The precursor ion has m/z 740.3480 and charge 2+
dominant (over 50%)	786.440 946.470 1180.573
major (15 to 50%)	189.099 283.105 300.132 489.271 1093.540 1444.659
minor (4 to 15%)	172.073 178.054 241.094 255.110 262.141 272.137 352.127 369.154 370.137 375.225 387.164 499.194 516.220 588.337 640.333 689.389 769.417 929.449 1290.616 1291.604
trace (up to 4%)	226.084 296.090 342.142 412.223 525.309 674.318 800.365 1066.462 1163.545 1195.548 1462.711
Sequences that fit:
  [+57.0215]-NQSFC[+57.0215]PTVNLDK: 85%
Mods: carbamidomethylation on the N-terminus and carbamidomethylation on C5 | Calculated mass: 1478.6824 Da | Share of listed intensity explained: 80% | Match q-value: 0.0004 | Order not shown by the fragments: D11-K12
Peak assignments: {"y(10)": 1180.573, "y(7)": 786.440, "y(8)": 946.470, "y(9)": 1093.540, "b(2)": 300.132, "y(4)": 489.271, "b(2)-NH3": 283.105, "b(3)-NH3": 370.137, "b(4)-H2O": 516.220, "b(3)": 387.164, "y(2)": 262.141, "y(5)": 588.337, "b(1)": 172.073, "int(PTVNLD)": 640.333, "y(11)-H2O": 1290.616, "a(2)": 272.137, "b(3)-H2O": 369.154, "y(3)": 375.225, "y(8)-NH3": 929.449, "y(11)-NH3": 1291.604, "y(6)": 689.389, "y(7)-NH3": 769.417, "y(10)-NH3": 1163.545, "int(PTVN)": 412.223, "int(PTVNL)": 525.309}

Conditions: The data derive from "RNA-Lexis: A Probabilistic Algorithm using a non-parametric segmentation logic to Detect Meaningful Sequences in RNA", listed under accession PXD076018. This one is from Homo sapiens. The protein sample was treated with trypsin for digestion. Instrument of acquisition: Orbitrap Exploris 480. The software merged each recognised isotope cluster into one peak at charge 1.